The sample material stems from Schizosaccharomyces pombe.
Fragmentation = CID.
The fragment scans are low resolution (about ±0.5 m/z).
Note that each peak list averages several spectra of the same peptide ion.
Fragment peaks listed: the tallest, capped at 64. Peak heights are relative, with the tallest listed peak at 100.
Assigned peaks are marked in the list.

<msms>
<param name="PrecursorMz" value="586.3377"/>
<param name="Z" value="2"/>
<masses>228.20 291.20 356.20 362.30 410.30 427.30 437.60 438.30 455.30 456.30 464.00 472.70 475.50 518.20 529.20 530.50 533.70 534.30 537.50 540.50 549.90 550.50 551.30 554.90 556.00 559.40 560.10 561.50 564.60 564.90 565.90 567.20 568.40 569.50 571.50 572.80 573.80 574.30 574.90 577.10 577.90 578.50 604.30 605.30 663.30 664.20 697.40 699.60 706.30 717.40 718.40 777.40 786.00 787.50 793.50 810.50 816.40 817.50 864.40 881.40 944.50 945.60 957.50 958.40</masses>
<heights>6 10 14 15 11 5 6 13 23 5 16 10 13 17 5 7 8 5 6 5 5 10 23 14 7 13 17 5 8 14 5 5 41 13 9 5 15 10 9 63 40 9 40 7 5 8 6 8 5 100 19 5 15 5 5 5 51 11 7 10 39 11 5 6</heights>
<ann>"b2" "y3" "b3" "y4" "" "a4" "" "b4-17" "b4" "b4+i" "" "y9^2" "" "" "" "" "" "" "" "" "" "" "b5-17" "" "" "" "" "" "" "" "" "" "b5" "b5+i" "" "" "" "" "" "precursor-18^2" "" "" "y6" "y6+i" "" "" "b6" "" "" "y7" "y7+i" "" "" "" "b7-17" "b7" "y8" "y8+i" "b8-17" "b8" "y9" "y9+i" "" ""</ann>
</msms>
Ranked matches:
#1 LNQVIEIAGSK: firm, 99%
Modified residues: none
Elemental formula: C51H90N14O17
Monoisotopic mass: 1170.6608 Da
Protein: Protein kri1 (kri1, Q09799)
Species: Schizosaccharomyces pombe